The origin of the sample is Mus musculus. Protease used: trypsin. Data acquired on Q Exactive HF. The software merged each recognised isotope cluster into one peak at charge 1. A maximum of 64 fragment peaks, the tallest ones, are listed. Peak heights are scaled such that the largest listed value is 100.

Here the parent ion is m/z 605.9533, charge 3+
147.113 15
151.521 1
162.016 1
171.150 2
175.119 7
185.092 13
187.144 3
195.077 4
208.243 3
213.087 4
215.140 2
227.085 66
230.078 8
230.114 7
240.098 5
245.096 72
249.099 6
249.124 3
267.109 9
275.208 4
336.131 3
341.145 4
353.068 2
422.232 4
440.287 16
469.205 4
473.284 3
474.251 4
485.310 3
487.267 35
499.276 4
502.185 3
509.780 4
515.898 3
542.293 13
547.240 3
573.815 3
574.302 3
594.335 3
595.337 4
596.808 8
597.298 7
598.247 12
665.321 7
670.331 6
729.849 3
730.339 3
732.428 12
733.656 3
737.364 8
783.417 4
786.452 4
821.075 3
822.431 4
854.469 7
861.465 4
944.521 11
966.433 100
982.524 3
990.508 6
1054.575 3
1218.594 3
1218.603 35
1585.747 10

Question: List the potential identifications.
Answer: DPQQEPMEETENLKK
Conf.: confident

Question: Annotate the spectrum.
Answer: y1 = 147.113, y2 = 275.208, y6 = 732.428, y7 = 861.465, y8 = 990.508, y10 = 1218.603, b2 = 213.087, b3 = 341.145, b4 = 469.205, b5 = 598.247, y4-NH3 = 485.310, y7-H2O^2 = 422.232, y11-H2O^2 = 665.321, y12-NH3^2 = 729.849, y13-H2O = 1585.747, b2-H2O = 195.077, a2 = 185.092

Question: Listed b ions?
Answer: b2, b3, b4 and b5.

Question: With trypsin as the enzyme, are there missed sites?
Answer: 1 skipped, after K14.

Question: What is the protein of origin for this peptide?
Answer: Pericentriolar material 1 protein (Pcm1, Q9R0L6), residues 264 to 278.